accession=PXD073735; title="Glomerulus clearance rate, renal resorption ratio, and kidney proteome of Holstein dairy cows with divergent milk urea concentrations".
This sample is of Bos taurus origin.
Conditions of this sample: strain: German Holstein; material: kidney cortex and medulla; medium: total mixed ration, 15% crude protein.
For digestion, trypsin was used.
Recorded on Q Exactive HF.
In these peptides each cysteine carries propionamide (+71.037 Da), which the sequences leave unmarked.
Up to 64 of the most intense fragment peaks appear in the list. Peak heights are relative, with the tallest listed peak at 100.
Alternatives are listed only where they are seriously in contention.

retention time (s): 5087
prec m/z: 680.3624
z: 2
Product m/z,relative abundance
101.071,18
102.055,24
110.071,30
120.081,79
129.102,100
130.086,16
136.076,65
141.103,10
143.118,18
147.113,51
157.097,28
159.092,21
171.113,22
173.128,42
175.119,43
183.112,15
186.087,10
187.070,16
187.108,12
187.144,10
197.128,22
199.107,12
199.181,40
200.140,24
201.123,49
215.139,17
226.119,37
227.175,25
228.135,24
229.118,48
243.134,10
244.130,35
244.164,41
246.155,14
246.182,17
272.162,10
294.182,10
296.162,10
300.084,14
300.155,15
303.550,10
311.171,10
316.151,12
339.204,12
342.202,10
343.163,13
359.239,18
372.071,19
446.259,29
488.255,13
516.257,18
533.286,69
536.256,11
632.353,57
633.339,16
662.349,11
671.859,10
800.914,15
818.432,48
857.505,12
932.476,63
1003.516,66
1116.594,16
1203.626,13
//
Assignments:
* 175.119 = y1
* 246.155 = y2
* 359.239 = y3
* 533.286 = y4
* 632.353 = y5
* 818.432 = y6
* 932.476 = y7
* 1003.516 = y8
* 1116.594 = y9
* 1203.626 = y10
* 157.097 = b2
* 244.130 = b3
* 516.257 = y4-NH3
* 226.119 = b3-H2O
* 339.204 = b4-H2O
* 129.102 = a2
* 272.162 = int(SLA)
* 159.092 = immonium W
Plausible peptides:
1) GVSLANWVCLAR [almost certain]
Mods: only the fixed ones
Formula: C60H98N18O16S
Calculated monoisotopic mass: 1358.7129 Da
Error: -1.9 ppm
Intensity explained: 40%
Order not shown by the fragments: G1-V2